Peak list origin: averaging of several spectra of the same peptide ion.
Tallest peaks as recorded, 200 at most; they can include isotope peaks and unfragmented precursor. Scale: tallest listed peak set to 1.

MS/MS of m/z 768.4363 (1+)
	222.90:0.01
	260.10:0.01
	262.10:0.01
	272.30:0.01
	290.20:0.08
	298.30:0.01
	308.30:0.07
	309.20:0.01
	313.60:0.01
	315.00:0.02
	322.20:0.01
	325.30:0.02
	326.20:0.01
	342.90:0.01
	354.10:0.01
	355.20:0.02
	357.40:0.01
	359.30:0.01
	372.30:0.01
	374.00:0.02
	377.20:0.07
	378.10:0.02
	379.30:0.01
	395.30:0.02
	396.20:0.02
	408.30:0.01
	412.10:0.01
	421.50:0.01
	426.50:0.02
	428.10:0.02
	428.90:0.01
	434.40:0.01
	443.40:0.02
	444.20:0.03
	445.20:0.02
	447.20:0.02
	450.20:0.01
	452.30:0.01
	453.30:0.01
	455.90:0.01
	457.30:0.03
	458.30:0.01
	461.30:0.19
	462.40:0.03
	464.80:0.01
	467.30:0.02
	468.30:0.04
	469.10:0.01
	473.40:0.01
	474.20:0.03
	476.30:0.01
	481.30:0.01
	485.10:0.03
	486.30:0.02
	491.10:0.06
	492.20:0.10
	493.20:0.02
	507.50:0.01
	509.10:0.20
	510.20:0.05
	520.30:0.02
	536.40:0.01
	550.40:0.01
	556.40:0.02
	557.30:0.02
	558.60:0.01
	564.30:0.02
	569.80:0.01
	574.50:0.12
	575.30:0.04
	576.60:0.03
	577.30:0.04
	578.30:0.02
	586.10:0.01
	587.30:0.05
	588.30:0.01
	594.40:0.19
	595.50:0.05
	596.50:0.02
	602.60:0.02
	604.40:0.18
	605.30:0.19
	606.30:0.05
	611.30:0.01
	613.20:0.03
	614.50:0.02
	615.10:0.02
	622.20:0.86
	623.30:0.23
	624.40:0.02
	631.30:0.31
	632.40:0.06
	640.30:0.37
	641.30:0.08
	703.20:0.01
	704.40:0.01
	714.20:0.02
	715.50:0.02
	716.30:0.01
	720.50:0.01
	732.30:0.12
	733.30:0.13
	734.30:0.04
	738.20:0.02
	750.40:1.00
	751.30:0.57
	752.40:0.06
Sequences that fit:
1. HGISNLK	99%
Mods: none | Molecular formula: C33H57N11O10 | Calculated monoisotopic mass: 767.4290 Da | Bonds covered: 5 of 6 | Protein match: Carbonic anhydrase 2 (can, P61517) | Location: 207-213 | Residues whose order the peaks leave open: S4-N5
Matched peaks: 461.30 y4, 462.40 y4+i, 509.10 b5, 510.20 b5+i, 574.50 y5, 594.40 a6, 604.40 b6-H2O, 622.20 b6, 623.30 b6+i, 631.30 y6, 632.40 y6+i, 750.40 prec-H2O

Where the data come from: Species sampled: Escherichia coli. Tandem mass spectra were obtained by CID. Fragment masses are of low resolution, good to about 0.5 m/z.